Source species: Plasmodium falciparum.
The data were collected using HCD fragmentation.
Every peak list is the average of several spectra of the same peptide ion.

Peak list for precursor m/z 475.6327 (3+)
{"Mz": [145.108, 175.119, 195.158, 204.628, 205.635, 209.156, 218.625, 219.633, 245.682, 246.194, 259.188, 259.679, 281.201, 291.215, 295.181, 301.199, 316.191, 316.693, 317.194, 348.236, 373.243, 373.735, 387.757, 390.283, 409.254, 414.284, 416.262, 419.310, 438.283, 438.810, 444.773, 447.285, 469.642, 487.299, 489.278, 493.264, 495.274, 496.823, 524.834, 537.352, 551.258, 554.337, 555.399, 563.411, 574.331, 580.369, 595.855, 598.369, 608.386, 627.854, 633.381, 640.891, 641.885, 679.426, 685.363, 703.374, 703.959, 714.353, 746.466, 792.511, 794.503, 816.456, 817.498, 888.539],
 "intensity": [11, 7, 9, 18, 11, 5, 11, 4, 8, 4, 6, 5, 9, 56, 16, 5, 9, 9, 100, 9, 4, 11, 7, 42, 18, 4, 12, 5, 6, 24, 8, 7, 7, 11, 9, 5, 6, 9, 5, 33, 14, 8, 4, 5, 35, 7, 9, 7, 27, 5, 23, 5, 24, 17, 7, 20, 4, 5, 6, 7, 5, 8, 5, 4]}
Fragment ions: y1 +K(+144.10) 291.215; y2 +V 390.283; y3 +F 537.352; y4 +A 608.386; y5 +A 679.426; y6 +I 792.511; b1^2 +(+144.10)-K(+144.10) 209.156; b2^2 +T 259.679; b3 +D 633.381; b3^2 317.194; b4 +I 746.466; b4^2 373.735; b5 +A 817.498; b5^2 409.254; b6 +A 888.539; b6^2 444.773; whole tag 145.108
Interpretation: (+144.10)-K(+144.10)TDIAAFVK(+144.10) - secure
Modified residues: an iTRAQ 4-plex tag on the N-terminus, an iTRAQ 4-plex tag on K1 and an iTRAQ 4-plex tag on K9
Monoisotopic mass: 1423.8764 Da
Matched intensity: 47%
Backbone bonds with an ion: 8 of 8